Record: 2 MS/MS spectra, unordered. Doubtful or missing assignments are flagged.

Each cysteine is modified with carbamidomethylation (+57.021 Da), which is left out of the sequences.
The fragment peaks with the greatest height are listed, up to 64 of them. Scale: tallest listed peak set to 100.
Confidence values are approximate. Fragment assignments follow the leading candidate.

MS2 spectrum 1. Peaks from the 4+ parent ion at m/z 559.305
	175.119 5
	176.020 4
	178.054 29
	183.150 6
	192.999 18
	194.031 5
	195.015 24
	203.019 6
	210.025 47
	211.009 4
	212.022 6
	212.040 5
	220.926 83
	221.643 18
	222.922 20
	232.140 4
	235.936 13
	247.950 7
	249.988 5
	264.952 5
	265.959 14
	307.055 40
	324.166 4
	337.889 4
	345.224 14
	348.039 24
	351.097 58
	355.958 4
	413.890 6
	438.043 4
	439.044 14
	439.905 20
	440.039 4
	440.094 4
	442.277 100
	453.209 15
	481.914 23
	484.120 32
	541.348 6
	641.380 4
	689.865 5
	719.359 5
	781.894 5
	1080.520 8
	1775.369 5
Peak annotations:
175.119 → y(1)
232.140 → y(2)
345.224 → y(3)
442.277 → y(4)
221.643 → y(4) 2+
541.348 → y(5)
324.166 → b(3)
453.209 → b(4)
1080.520 → b(10)
689.865 → b(13) 2+
781.894 → b(15)-H2O 2+
Proposed peptides:
1. SVHEPMQTGLKAVDSLVPIGR, 90%
Modifications: none
Share of listed intensity explained: 25%
Bonds covered: 9 of 20
Residues whose order the peaks leave open: S1-H3, P5-L10, K11-V13, D14-L16

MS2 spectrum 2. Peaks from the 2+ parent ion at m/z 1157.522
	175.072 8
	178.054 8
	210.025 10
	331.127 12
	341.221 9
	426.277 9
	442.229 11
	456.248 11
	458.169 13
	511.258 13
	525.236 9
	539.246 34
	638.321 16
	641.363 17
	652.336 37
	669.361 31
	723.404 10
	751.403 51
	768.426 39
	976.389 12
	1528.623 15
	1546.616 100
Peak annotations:
976.389 → y(11)
1546.616 → y(16)
341.221 → b(3)
456.248 → b(4)
669.361 → b(7)
768.426 → b(8)
175.072 → y(2)-H2O
1528.623 → y(16)-H2O
652.336 → b(7)-NH3
751.403 → b(8)-NH3
641.363 → a(7)
Proposed peptides:
1. LLNDGGVVPMNDISSSSSSSSSSS, 60%

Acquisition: The analysed material came from Arabidopsis thaliana. The study defines the protein composition of the Arabidopsis mitochondrial ribosome. Mitoribosomes were immunopurified from flower mitochondria of an rPPR1-HA line under different KCl concentrations, in triplicate. Monosomes from wild-type cell-culture mitochondria were also separated on sucrose gradients. Sample conditions: material: purified mitochondria from flowers; dose: 100 mM KCl. Protein digestion was performed with trypsin. Note that the instrument was Q Exactive.